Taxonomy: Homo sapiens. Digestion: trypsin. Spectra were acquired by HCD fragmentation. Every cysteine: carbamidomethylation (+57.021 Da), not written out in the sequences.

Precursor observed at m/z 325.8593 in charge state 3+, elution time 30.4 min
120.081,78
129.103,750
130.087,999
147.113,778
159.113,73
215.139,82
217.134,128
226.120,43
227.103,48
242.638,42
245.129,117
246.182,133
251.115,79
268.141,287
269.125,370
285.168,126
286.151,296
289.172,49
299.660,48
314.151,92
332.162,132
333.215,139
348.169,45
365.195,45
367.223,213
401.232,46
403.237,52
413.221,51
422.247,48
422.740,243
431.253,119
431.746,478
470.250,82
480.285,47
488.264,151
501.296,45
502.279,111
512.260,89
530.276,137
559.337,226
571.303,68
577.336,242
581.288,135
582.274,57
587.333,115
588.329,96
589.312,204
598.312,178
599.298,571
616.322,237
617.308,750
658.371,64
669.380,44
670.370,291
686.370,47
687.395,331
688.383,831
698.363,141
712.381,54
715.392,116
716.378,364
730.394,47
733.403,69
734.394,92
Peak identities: 120.081 Imm-F | 129.103 y1-18 | 130.087 y1-17 | 147.113 y1 | 215.139 a2 | 246.182 y2 | 289.172 y5^2 | 314.151 internal PFS-18 | 332.162 internal PFS | 333.215 y3 | 367.223 y6^2 | 401.232 internal RPF | 422.740 y7-18^2 | 431.746 y7^2 | 480.285 y4 | 488.264 internal RPFS | 530.276 internal Q(deam)RPF | 577.336 y5 | 712.381 b6-18 | 730.394 b6
Peptide call: IQ(deam)RPFSVK
Estimated probability: 99%
Modifications: deamidation on Q2
Calculated monoisotopic mass: 974.5549 Da
Error: +1.2 ppm
Explained intensity: 40%
Backbone bonds with an ion: 7 of 7
Protein's organism: Homo sapiens
Precursor neutral mass: 974.556 Da
Residues the ladder does not order: none